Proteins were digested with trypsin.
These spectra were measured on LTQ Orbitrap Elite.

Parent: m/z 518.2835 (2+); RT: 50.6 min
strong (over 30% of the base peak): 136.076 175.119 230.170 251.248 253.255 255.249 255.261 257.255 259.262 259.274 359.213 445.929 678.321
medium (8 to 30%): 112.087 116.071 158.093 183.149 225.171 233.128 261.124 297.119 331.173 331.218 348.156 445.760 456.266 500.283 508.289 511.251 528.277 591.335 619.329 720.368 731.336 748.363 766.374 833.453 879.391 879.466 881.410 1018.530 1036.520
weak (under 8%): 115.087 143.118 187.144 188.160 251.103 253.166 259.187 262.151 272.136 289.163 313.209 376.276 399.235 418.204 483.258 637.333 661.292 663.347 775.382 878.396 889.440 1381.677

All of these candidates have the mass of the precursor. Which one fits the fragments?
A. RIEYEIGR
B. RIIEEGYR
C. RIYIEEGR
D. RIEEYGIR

D = RIEEYGIR. The counts of b and y ions that match are 5 for A, 3 for B, 3 for C and 8 for D.

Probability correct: 99%
Matched peaks: imm. R-NH3 (112.087), imm. Y (136.076), y_1-NH3 (158.093), y_1 (175.119), b_2-NH3 (253.166), b_3 (399.235), a_4 (500.283), y_4 (508.289), b_4-NH3 (511.251), b_4 (528.277), y_5 (637.333), a_6 (720.368), b_6-NH3 (731.336), b_6 (748.363), y_6 (766.374), y_7 (879.466)